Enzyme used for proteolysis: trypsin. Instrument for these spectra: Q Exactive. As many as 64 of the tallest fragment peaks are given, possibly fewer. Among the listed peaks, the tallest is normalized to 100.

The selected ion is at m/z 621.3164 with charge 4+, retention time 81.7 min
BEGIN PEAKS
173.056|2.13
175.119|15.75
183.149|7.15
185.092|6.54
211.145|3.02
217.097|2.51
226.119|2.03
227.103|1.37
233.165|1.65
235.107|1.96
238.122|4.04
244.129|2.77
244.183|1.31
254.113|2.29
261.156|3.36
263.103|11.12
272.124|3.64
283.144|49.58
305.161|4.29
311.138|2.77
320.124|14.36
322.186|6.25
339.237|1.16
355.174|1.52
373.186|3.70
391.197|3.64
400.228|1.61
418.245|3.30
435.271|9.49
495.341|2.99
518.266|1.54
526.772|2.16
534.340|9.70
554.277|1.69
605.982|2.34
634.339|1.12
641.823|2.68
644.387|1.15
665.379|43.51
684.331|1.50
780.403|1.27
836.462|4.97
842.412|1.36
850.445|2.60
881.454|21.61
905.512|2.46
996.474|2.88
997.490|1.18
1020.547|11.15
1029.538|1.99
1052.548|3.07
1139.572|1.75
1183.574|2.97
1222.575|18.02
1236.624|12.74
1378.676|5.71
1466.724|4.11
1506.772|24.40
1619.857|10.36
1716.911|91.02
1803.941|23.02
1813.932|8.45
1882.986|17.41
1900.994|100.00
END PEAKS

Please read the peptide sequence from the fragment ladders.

Precursor m/z 621.3164, charge 4+, neutral mass 2481.236 Da.

y ladder as read from the C-terminus, with water plus a proton (19.018) as the base:
y1 175.119: +156.101 = R
y2 322.186: +147.067 = F
y3 435.271: +113.085 = L/I
y4 534.340: +99.069 = V
y5 665.379: +131.039 = M
y6 780.403: +115.024 = D
y7 881.454: +101.051 = T
y8 996.474: +115.020 = D
y10 1222.575: +226.101 = a gap (could be E + P, in either order)
y11 1378.676: +156.101 = R
y12 1506.772: +128.096 = K
y13 1619.857: +113.085 = L/I
y14 1716.911: +97.054 = P
y15 1803.941: +87.030 = S
y16 1900.994: +97.053 = P
The whole peptide (MH+) lies 581.25 above the last y ion, matching a stretch of undetermined residues

Combined: [581.25 Da]PSPLKR[226.101 Da]DTDMVLFR. These steps give only the mass of each gap. L stands for leucine or isoleucine, which have the same mass.

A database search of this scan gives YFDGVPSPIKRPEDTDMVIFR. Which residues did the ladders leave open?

581.25: YFDGV, 581.249 by calculation
226.101: PE, 226.095 by calculation
Its calculated mass is 2481.236 Da, and the precursor gives 2481.236.

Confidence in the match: 99%
Fragment matches: 175.119 is y1, 322.186 is y2, 435.271 is y3, 534.340 is y4, 665.379 is y5, 780.403 is y6, 881.454 is y7, 996.474 is y8, 1222.575 is y10, 1378.676 is y11, 1506.772 is y12, 1619.857 is y13, 1716.911 is y14, 1803.941 is y15, 1900.994 is y16, 634.339 is y16+++, 311.138 is b2, 305.161 is y2-NH3, 418.245 is y3-NH3, 850.445 is y14-NH3++, 1882.986 is y16-H2O, 283.144 is a2, 173.056 is int DG, 183.149 is int PI-CO, 185.092 is int PS, 211.145 is int PI, 227.103 is int PE, 235.107 is int FD-CO, 263.103 is int FD, 272.124 is int DGV, 320.124 is int FDG, 339.237 is int PIK, 495.341 is int PIKR